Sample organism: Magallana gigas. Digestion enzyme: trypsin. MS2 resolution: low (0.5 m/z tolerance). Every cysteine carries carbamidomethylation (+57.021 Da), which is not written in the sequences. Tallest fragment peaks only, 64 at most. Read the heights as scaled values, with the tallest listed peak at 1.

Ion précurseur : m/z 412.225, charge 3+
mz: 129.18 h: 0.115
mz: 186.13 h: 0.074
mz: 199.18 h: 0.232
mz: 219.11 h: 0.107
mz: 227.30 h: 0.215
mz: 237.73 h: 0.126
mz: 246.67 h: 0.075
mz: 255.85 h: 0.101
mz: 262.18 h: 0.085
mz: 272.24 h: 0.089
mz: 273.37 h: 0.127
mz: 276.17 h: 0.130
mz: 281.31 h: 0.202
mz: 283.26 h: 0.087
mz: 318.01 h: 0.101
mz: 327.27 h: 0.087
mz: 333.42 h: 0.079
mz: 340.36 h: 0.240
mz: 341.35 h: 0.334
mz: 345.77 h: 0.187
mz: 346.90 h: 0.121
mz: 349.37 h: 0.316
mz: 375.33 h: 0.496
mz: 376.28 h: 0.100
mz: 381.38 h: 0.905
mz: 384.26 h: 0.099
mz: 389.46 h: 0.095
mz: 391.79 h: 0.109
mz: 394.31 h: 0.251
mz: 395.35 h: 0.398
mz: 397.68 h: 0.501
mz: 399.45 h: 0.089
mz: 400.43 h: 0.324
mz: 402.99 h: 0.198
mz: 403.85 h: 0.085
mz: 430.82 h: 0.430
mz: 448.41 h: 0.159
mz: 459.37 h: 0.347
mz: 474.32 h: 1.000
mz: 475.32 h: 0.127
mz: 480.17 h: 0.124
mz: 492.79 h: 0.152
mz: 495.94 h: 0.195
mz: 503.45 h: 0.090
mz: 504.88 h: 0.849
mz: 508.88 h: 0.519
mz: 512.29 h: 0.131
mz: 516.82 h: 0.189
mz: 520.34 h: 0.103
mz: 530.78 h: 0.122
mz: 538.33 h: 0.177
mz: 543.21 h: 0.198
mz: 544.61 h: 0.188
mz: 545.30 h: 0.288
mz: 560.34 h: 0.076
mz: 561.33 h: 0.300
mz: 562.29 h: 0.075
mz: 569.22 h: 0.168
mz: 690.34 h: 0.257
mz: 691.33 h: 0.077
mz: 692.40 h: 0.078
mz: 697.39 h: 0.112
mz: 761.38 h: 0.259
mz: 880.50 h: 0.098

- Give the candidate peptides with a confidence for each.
  SMVPQFAVVTR [99%]

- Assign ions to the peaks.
  b2: 219.11
y4^2: 237.73
b5^2: 272.24
y5^2: 273.37
y2: 276.17
b6^2: 345.77
y3: 375.33
y3 isotope: 376.28
b7^2: 381.38
b8^2: 430.82
y8^2: 459.37
y4: 474.32
y4 isotope: 475.32
b9^2: 480.17
y9^2: 508.88
b10^2: 530.78
b5: 543.21
y5: 545.30
b6: 690.34
b6 isotope: 691.33
y6: 692.40
b7: 761.38

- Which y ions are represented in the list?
  y2, y3, y4, y5, y6, y8 and y9.

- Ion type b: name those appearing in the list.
  b2, b5, b6, b7, b8, b9 and b10.